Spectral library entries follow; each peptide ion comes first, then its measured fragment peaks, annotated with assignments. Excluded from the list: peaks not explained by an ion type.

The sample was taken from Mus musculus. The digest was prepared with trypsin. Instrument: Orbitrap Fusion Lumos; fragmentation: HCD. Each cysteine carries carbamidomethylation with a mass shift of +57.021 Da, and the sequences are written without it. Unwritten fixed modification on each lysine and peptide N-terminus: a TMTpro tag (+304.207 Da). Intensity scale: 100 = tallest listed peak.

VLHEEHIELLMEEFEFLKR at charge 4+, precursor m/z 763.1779
944.515  100 <y_12++>
646.352  90 <b_8++>
110.071  88 <imm. H>
517.368  68 <b_2>
525.290  62 <b_6++>
702.897  59 <b_9++>
912.509  48 <b_5>
456.760  48 <b_5++>
1001.555  48 <y_13++ M+1>
823.450  40 <y_10++>
327.717  37 <b_3++>
783.472  37 <b_4>
766.907  35 <y_9++>
404.283  34 <b_1>
879.994  30 <y_11++>
305.215  29 <tag ion>
120.081  28 <imm. F>
1001.061  28 <y_13++>
636.873  28 <y_7++>
175.119  27 <y_1>
Posterior probability: 90%